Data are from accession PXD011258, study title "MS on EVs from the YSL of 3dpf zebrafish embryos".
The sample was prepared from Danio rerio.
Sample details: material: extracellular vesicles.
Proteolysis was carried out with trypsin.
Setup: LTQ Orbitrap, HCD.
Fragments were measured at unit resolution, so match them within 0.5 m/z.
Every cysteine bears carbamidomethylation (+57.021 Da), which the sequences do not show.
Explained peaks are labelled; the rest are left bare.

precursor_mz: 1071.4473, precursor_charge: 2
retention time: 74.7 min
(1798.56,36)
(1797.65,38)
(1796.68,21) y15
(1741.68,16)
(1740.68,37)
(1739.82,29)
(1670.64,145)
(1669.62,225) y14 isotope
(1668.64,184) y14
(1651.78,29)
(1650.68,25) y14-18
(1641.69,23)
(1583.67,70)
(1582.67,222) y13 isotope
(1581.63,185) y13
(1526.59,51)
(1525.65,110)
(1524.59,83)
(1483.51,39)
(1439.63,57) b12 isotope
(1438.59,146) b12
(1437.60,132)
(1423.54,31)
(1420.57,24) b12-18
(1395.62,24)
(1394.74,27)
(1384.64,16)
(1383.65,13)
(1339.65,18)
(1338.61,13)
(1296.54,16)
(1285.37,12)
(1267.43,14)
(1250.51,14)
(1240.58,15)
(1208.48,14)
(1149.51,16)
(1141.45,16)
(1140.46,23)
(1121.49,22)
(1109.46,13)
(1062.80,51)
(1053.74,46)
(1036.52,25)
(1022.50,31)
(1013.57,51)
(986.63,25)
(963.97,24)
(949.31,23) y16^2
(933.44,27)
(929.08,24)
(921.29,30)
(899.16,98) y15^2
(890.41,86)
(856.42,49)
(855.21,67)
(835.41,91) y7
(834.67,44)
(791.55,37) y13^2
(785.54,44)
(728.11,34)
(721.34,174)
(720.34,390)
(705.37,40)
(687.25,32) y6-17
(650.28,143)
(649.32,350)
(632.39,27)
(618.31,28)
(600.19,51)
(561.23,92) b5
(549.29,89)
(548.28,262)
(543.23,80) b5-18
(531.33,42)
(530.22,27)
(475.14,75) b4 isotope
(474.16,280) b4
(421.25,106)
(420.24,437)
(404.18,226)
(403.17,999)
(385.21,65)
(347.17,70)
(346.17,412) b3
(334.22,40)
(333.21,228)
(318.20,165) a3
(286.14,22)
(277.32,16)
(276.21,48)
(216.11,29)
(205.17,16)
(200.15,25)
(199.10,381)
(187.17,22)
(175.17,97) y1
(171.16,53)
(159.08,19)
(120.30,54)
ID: (+42.01)-MATQSDLM(+15.99)ELEMAMDPDR - 0.55; (+42.01)-MATQSDLMELEMAMDP(+15.99)DR - 0.25; (+42.01)-MATQSDLMELEMAM(+15.99)DPDR - 0.10
The fragments leave the site open.
Organism: Danio rerio